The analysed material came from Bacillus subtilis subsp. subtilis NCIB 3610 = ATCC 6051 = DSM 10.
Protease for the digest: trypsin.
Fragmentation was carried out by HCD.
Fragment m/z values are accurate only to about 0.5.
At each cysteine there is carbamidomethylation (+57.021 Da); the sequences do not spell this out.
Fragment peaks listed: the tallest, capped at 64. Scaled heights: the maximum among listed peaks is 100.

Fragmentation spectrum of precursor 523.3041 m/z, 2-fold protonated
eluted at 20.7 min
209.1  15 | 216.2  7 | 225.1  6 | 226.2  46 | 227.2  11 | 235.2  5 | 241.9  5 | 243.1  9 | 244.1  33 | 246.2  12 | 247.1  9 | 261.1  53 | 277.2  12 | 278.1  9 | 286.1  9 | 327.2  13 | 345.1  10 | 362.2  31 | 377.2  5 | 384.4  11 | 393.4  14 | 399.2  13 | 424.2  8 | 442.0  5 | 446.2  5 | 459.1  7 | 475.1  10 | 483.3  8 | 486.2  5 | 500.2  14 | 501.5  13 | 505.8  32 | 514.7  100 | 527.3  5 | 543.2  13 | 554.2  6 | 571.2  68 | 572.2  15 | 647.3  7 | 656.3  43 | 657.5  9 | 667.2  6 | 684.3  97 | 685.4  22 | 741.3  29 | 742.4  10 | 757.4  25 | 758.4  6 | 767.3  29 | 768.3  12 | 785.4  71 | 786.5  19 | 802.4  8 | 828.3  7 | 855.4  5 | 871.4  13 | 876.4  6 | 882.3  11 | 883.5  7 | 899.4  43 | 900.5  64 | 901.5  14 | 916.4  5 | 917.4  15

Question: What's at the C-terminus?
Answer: K (lysine).

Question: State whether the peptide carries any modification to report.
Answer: No, there is none to report.

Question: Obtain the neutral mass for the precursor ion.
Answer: 1044.594 Da, found by subtracting 1.00728 from the m/z and multiplying the difference by 2.

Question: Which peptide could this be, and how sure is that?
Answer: RLETALTNK - confident

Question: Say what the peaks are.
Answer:
514.7 prec-H2O++
684.3 b6
785.4 b7
571.2 b5
261.1 y2
899.4 b8
244.1 y2-NH3
362.2 y3
767.3 b7-H2O
757.4 a7
685.4 b6 iso1
786.5 b7 iso1
572.2 b5 iso1
500.2 b4
393.4 b7++
871.4 y8-H2O or a8
399.2 b3
768.3 b7-H2O iso1
882.3 b8-NH3
475.1 y4
345.1 y3-NH3
286.1 b5++
243.1 y2-H2O
483.3 b4-NH3
883.5 b8-NH3 iso1
647.3 y6
554.2 b5-NH3